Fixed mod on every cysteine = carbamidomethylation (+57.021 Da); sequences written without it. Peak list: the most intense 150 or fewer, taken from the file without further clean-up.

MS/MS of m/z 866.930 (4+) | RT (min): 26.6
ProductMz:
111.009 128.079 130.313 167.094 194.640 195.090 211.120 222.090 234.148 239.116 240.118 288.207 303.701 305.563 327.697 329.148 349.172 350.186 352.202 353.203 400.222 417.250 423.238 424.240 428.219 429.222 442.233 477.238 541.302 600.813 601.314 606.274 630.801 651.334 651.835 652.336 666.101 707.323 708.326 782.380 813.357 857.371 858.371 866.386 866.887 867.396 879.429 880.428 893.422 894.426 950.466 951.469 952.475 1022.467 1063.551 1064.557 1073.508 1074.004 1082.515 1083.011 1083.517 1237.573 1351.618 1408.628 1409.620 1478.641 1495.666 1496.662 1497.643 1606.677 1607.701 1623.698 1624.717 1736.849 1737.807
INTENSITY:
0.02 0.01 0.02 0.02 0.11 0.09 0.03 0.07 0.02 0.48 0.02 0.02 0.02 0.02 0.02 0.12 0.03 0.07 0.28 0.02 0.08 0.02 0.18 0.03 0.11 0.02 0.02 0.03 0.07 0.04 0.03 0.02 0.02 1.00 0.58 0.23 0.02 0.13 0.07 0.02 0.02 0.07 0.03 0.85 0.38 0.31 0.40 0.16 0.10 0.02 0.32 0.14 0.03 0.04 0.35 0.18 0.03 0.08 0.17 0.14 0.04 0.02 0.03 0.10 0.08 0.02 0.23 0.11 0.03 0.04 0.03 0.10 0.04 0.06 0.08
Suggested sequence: [+43.0058]-YPREAKVQWKVDNALQSGNSQESVTEQDSK
Assignment confidence: 90%
Modifications: carbamylation on the N-terminus
Neutral mass: 3463.691 Da
Order taken from the database: Y1-L15, S20-Q21, S23-V24, S29-K30
Fragment annotation:
- y4 2+, 239.12
- y14, 1495.67
- y6, 707.32
- internal VDN, 329.15
- y14 isotope, 1496.66
- y13, 1408.63
- y8, 893.42
- y15, 1623.70
- internal ALQS, 400.22
- y13 isotope, 1409.62
- y6 isotope, 708.33
- y15-NH3, 1606.68
- y9, 1022.47
- y12, 1351.62
- y3, 349.17
- y4, 477.24
- y14-NH3, 1478.64
- y5, 606.27
- y8 isotope, 894.43
- y11, 1237.57
- y2, 234.15

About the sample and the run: Organism: Homo sapiens. The peptide ions were fragmented by HCD.